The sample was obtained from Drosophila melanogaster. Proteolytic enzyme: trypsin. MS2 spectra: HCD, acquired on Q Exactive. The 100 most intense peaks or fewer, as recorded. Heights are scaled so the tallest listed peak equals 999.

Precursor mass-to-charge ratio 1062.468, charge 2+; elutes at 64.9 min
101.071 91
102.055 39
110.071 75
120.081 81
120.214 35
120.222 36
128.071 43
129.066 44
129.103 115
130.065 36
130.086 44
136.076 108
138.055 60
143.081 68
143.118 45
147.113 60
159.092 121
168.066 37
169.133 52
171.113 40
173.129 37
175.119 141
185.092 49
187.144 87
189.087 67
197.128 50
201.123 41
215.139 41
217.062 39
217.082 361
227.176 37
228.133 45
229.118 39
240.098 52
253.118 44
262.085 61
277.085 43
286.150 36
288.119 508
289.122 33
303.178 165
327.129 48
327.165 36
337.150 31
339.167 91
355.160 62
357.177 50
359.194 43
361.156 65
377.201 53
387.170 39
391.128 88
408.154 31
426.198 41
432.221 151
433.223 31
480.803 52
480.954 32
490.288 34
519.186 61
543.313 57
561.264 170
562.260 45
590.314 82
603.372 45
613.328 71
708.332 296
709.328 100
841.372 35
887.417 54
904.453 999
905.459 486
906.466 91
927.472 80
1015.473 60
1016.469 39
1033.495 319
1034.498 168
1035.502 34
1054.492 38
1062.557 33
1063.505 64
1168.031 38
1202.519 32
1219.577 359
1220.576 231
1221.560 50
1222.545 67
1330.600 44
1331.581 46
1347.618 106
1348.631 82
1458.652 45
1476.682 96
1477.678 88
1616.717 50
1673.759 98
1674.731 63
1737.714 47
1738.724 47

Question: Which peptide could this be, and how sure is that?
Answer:
1) SEAVGGM[Oxidation]EQWEPVFEEQR [very strong, 99%]

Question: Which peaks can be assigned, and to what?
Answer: 175.119 -> y1, 303.178 -> y2, 432.221 -> y3, 561.264 -> y4, 708.332 -> y5, 904.453 -> y7, 1033.495 -> y8, 1219.577 -> y9, 1476.682 -> y11, 217.082 -> b2, 288.119 -> b3, 286.150 -> y2-NH3, 1330.600 -> y10-NH3, 1673.759 -> y14-CH4SO, 426.198 -> b5-H2O, 841.372 -> b9-CH4SO, 189.087 -> a2, 143.118 -> internal AV-CO, 169.133 -> internal PV-CO, 171.113 -> internal AV, 197.128 -> internal PV, 228.133 -> internal AVG, 262.085 -> internal GGM[Oxidation], 277.085 -> internal M[Oxidation]E, 357.177 -> internal EAVG, 361.156 -> internal VGGM[Oxidation], 391.128 -> internal GGM[Oxidation]E, 101.071 -> imm(Q), 102.055 -> imm(E), 120.081 -> imm(F), 159.092 -> imm(W), 289.122 -> b3 iso1, 433.223 -> y3 iso1, 905.459 -> y7 iso1, 906.466 -> y7 iso2, 1034.498 -> y8 iso1, 1035.502 -> y8 iso2, 1220.576 -> y9 iso1, 1477.678 -> y11 iso1

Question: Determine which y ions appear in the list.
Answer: y1, y2, y3, y4, y5, y7, y8, y9 and y11.

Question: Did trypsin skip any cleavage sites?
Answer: Count: 0.

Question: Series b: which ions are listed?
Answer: b2 and b3.

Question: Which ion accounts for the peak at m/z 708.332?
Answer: m/z 708.332, ion y5, the last 5 residues (FEEQR), charge 1+.